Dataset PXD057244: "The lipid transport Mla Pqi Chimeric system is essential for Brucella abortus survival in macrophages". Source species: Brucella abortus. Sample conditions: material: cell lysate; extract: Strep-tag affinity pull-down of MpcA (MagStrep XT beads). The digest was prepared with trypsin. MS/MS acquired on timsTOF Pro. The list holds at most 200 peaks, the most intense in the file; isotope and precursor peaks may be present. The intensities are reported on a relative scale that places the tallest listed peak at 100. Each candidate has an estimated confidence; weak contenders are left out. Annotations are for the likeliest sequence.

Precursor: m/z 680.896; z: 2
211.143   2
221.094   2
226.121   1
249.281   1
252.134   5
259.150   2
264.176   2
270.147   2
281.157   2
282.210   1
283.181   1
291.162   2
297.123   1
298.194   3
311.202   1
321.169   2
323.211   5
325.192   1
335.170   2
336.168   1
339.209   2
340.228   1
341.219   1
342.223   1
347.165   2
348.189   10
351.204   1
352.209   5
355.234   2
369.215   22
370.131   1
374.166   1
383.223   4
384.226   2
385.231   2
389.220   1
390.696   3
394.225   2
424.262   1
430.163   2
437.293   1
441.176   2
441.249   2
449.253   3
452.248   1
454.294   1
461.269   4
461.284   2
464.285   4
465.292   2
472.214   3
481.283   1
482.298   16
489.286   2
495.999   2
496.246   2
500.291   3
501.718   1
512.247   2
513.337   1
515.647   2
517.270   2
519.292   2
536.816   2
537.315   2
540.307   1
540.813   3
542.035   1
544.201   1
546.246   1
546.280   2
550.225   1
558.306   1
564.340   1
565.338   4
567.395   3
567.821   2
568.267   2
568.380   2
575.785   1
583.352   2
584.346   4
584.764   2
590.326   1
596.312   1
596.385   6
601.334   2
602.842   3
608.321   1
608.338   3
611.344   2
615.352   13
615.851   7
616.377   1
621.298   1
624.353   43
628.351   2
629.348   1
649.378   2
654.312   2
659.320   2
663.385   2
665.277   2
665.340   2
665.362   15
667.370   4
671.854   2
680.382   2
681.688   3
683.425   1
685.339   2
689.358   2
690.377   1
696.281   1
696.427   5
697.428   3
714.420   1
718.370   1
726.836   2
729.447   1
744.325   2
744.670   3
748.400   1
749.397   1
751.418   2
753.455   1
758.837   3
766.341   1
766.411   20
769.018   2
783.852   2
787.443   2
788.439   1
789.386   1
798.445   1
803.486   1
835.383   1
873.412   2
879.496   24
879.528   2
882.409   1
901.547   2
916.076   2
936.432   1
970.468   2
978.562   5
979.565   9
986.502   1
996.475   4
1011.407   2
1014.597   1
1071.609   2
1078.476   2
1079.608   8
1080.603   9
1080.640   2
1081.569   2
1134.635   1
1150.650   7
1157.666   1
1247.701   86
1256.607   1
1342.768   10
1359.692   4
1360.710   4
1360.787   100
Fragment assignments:
- 291.162: y3 +SGK
- 348.189: y4 +G
- 461.269: y5 +L
- 608.338: y6 +F
- 665.362: y7 +G
- 766.411: y8 +T
- 879.496: y9 +I
- 978.562: y10 +V
- 1079.608: y11 +T
- 540.307: y11++
- 1150.650: y12 +A
- 1247.701: y13 +P
- 624.353: y13++
- 211.143: b2 +IP
- 383.223: b4 +AT
- 482.298: b5 +V
- 696.427: b7 +IT
- 753.455: b8 +G
- 1157.666: b12
- 590.326: y6-H2O
- 748.400: y8-H2O
- 615.352: y13-H2O++
- 264.176: b3-H2O
- 464.285: b5-H2O
- 355.234: a4
- 1360.787: precursor
- 252.134: int(PAT-H2O)
- 270.147: int(PAT)
- 369.215: int(PATV)
- 384.226: b4 M+1
- 465.292: b5-H2O M+1
- 615.851: y13-H2O++ M+1
- 697.428: b7 M+1
- 1080.603: y11 M+1
First choice: IPATVITGFLGSGK 0.99
PTMs: none
Molecular formula: C63H105N15O18
Calculated monoisotopic mass: 1359.7762 Da
Intensity explained: 62%
Bonds covered: 12 of 13
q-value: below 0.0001
Measured neutral mass: 1359.777 Da
Order taken from the database: G13-K14